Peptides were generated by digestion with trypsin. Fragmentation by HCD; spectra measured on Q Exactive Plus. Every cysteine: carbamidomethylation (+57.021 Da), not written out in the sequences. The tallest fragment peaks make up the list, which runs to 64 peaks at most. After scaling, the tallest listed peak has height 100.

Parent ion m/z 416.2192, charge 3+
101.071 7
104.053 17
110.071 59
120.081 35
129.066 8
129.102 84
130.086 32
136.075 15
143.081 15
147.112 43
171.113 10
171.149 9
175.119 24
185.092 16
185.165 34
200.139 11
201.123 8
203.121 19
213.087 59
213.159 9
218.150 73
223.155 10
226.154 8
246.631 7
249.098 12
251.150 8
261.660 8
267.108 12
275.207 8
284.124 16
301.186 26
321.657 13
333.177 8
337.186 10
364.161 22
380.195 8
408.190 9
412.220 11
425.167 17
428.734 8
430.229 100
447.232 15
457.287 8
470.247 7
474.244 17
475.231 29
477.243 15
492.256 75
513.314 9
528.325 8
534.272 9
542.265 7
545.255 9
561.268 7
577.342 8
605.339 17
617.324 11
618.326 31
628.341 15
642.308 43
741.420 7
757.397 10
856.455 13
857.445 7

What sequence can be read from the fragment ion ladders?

The precursor at m/z 416.2192 with charge 3+ has a neutral mass of 1245.636 Da.

Series: y; read from: C-terminus; start: water plus a proton (19.018):
y1 147.112: +128.094 = K
y2 218.150: +71.038 = A
y3 333.177: +115.027 = D
y4 430.229: +97.052 = P
y5 545.255: +115.026 = D
y6 642.308: +97.053 = P
From the final y ion to the whole peptide (MH+): 604.34 = unidentified residues

b series | from N-terminus | start H+ (1.007):
b2 226.154: +225.147 = a gap that could be K + P
b4 492.256: +266.102 = a gap that could be E + H
b5 605.339: +113.083 = L/I

Combined: {225.147}{266.102}LPDPDAK. These steps give only the mass of each gap. L = Leu or Ile.

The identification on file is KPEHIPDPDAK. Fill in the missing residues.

225.147 Da is KP, whose residues add up to 225.148.
266.102 Da is EH, whose residues add up to 266.102.
Its calculated mass is 1245.635 Da, and the precursor gives 1245.636.

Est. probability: 99%
Peak annotations: 110.071 -> Imm-H | 129.102 -> y(1)-H2O+ | 130.086 -> y(1)-NH3+ | 147.112 -> y(1)+ | 185.092 -> internal PD-CO | 200.139 -> y(2)-H2O+ | 201.123 -> y(2)-NH3+ | 213.087 -> internal PD | 218.150 -> y(2)+ | 223.155 -> internal HI-CO | 226.154 -> b(2)+ | 246.631 -> b(4)++ | 249.098 -> internal EH-H2O | 251.150 -> internal HI | 267.108 -> internal EH | 284.124 -> internal PDA | 321.657 -> y(6)++ | 333.177 -> y(3)+ | 337.186 -> b(3)-H2O+ | 364.161 -> internal PEH | 380.195 -> internal EHI | 412.220 -> y(4)-H2O+ | 425.167 -> internal PDPD | 430.229 -> y(4)+ | 474.244 -> b(4)-H2O+ | 475.231 -> b(4)-NH3+ | 477.243 -> internal PEHI | 492.256 -> b(4)+ | 545.255 -> y(5)+ | 577.342 -> a(5)+ | 605.339 -> b(5)+ | 642.308 -> y(6)+